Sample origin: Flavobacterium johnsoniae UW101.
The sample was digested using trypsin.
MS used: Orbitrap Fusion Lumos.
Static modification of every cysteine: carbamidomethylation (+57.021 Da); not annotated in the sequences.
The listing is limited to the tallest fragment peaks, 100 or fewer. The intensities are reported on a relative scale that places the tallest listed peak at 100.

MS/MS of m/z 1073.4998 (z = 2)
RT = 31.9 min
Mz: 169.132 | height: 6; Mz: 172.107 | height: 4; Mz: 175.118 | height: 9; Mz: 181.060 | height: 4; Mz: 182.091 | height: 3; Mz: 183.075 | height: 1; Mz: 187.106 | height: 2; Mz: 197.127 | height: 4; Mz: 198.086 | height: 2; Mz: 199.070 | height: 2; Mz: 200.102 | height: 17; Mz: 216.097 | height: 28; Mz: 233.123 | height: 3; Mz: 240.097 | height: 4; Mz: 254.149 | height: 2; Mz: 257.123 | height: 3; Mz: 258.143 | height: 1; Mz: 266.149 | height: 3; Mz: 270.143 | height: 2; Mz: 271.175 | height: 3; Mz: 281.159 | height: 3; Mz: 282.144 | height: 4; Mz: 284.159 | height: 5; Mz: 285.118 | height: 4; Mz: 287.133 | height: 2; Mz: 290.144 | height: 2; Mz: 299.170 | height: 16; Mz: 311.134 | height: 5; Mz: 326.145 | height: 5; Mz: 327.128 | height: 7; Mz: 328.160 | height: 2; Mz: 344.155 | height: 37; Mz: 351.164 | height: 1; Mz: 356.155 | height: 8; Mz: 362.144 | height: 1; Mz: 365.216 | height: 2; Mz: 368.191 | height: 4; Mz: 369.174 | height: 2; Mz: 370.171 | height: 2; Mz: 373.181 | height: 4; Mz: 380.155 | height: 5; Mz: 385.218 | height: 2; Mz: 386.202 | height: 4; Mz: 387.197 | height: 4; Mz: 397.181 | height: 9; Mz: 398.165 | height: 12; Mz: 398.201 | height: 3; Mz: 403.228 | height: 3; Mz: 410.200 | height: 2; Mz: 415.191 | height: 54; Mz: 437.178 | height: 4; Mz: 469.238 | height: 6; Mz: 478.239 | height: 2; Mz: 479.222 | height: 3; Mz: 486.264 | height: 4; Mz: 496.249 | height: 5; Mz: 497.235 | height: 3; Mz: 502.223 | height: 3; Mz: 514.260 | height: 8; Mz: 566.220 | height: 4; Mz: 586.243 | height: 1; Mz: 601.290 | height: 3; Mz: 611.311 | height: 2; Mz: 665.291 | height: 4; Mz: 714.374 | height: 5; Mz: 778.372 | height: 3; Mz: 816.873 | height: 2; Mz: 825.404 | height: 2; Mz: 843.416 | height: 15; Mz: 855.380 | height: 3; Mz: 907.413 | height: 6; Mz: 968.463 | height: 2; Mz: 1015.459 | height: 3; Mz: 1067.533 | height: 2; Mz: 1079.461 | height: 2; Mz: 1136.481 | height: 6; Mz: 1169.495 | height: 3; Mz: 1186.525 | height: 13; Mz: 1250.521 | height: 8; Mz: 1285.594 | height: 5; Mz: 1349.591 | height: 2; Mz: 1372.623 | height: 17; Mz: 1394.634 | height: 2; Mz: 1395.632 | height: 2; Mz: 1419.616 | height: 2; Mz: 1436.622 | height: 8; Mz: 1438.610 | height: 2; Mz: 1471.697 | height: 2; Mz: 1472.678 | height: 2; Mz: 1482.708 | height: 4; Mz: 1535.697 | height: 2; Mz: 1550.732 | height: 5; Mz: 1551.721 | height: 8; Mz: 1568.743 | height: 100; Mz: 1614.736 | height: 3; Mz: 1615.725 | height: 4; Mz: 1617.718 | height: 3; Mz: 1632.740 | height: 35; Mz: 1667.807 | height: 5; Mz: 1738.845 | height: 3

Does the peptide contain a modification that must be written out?
Yes, modified as follows: oxidation on M18.

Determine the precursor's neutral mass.
With 1.00728 as the proton mass, (m/z − 1.00728) × 2 = 2144.985 Da.

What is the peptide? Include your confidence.
SQQAVPVSVNGGDEIVEM(+15.99)DR
P(correct): 0.99

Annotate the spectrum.
m/z 169.132: int VP-CO
m/z 172.107: int QA-CO
m/z 175.118: y1
m/z 187.106: int VS
m/z 197.127: int VP
m/z 198.086: b2-H2O
m/z 199.070: b2-NH3
m/z 200.102: int QA
m/z 216.097: b2
m/z 257.123: int QQ
m/z 266.149: int PVS-H2O
m/z 284.159: int PVS
m/z 290.144: y2
m/z 299.170: int QAV
m/z 326.145: b3-H2O
m/z 327.128: b3-NH3
m/z 328.160: int QQA
m/z 344.155: b3
m/z 373.181: y3-CH4SO
m/z 387.197: a4
m/z 397.181: b4-H2O
m/z 398.165: b4-NH3
m/z 415.191: b4
m/z 437.178: y3
m/z 486.264: a5
m/z 496.249: b5-H2O
m/z 497.235: b5-NH3
m/z 502.223: y4-CH4SO
m/z 514.260: b5
m/z 566.220: y4
m/z 601.290: y5-CH4SO
m/z 611.311: b6
m/z 665.291: y5
m/z 714.374: y6-CH4SO
m/z 778.372: y6
m/z 816.873: y15++
m/z 843.416: y7-CH4SO
m/z 907.413: y7
m/z 1015.459: y9-CH4SO
m/z 1067.533: b11
m/z 1079.461: y9
m/z 1136.481: y10
m/z 1186.525: y11-CH4SO
m/z 1250.521: y11
m/z 1285.594: y12-CH4SO
m/z 1349.591: y12
m/z 1372.623: y13-CH4SO
m/z 1436.622: y13
m/z 1471.697: y14-CH4SO
m/z 1535.697: y14
m/z 1568.743: y15-CH4SO
m/z 1614.736: y15-H2O
m/z 1615.725: y15-NH3
m/z 1632.740: y15
m/z 1667.807: y16-CH4SO
m/z 1738.845: y17-CH4SO